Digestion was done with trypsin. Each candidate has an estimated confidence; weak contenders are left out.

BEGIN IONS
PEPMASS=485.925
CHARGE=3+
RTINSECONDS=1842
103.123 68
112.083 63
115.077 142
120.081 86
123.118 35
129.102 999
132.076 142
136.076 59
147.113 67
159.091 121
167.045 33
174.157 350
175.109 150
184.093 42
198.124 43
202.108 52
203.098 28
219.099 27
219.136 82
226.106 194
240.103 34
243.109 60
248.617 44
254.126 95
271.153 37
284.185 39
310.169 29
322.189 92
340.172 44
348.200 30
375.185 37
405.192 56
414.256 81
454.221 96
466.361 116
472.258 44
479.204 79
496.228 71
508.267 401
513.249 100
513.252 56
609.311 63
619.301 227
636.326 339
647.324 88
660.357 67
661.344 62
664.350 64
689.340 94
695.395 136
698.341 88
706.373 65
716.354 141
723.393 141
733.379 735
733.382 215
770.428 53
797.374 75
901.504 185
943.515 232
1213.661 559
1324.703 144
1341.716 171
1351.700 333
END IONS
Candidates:
* NQNRPLPQWFR | 99%
Chemical formula: C66H98N22O16
Calculated monoisotopic mass: 1454.7531 Da
Share of listed intensity explained: 44%
Bond coverage: 7 of 10
Residues whose order the peaks leave open: N3-R4, P5-L6, F10-R11
Annotated peaks: immonium F at 120.081, immonium W at 159.091, b2 at 243.109, b4-NH3++ at 248.617, NR internal at 271.153, y2 at 322.189, y7++ at 472.258, b4-NH3 at 496.228, y3 at 508.267, b4 at 513.252, y4-NH3 at 619.301, y4 at 636.326, a6 at 695.395, y5-NH3 at 716.354, b6 at 723.393, y5 at 733.379, y7 at 943.515, y9 at 1213.661, y10-NH3 at 1324.703, y10 at 1341.716